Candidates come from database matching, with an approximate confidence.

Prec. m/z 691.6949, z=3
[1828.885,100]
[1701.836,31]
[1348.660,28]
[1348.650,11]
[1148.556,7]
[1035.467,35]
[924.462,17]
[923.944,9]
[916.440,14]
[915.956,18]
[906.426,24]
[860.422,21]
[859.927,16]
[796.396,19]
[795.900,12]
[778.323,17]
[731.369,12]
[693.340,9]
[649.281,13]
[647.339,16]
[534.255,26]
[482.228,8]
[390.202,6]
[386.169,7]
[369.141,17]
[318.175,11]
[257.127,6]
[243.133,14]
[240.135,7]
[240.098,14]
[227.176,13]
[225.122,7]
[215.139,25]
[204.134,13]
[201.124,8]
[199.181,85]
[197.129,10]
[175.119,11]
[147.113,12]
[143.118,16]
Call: IIQQEISLIEKEN[Deamidated]SENGK 0.95
Monoisotopic mass: 2072.0637 Da; Precursor error: -0.4 ppm; Explained intensity: 77%; Cleavages seen: 14 of 17; Protein's organism: Flavobacterium johnsoniae; Order taken from the database: S7-L8, S14-E15
Explained peaks: y1 = 147.113; a2 = 199.181; int IS = 201.124; y2 = 204.134; int EI-CO = 215.139; int EI-H2O = 225.122; b2 = 227.176; int EI = 243.133; int QQ = 257.127; y3 = 318.175; int QQE = 386.169; y5 = 534.255; y6 = 649.281; y13(2+) = 731.369; y7 = 778.323; y14(2+) = 795.900; y14(2+) M+1 = 796.396; y15(2+) = 859.927; y15(2+) M+1 = 860.422; y8 = 906.426; y16(2+) = 923.944; y9 = 1035.467; y10 = 1148.556; y12 = 1348.660; y15-NH3 = 1701.836; y16-H2O = 1828.885

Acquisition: The sample was sourced from Flavobacterium johnsoniae. The sample: strain: CJ1827 (streptomycin-resistant derivative of ATCC 17061); material: cell lysate; medium: Casitone Yeast Extract (CYE); extract: anti-GFP co-immunoprecipitation after DSSO cross-linking. Protein cleavage by trypsin. MS/MS acquired on Q Exactive Plus. Note that fragments of known charge are reported as if singly charged.